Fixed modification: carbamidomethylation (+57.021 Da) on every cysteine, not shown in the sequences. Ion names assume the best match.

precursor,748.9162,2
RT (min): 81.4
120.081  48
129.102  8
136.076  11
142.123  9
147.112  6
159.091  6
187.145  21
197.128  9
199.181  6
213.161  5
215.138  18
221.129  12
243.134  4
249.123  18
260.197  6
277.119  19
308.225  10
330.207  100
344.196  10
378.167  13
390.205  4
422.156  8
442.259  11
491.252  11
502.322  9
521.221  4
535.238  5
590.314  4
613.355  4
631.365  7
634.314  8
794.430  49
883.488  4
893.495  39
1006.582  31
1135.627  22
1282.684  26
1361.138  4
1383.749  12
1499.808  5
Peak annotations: 120.081 [Imm-F], 129.102 [y1-H2O], 136.076 [Imm-Y], 147.112 [y1], 187.145 [a2], 197.128 [b2-H2O], 213.161 [internal-LV], 215.138 [b2], 221.129 [internal-TF-CO], 243.134 [internal-EL], 249.123 [internal-TF], 260.197 [y2], 277.119 [internal-FE], 344.196 [b3-H2O], 378.167 [internal-TFE], 390.205 [internal-FEL], 422.156 [internal-YEE], 491.252 [b4], 502.322 [y4], 521.221 [internal-VYEE], 535.238 [internal-YEEL], 613.355 [y5-H2O], 631.365 [y5], 794.430 [y6], 893.495 [y7], 1006.582 [y8], 1135.627 [y9], 1282.684 [y10], 1383.749 [y11]
Sequence: ITFELVYEELLK
Match confidence: 99%
Bond coverage: 10 of 11 | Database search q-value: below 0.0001 | Measured neutral mass: 1495.818 Da | Residues the ladder does not order: E9-L10

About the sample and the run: Taxon: Homo sapiens. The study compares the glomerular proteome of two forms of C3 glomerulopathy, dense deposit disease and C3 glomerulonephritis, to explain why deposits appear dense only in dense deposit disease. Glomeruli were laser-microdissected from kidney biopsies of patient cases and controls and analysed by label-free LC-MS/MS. Experimental condition: material: laser-microdissected glomeruli (FFPE kidney biopsy). Proteins were proteolysed with trypsin.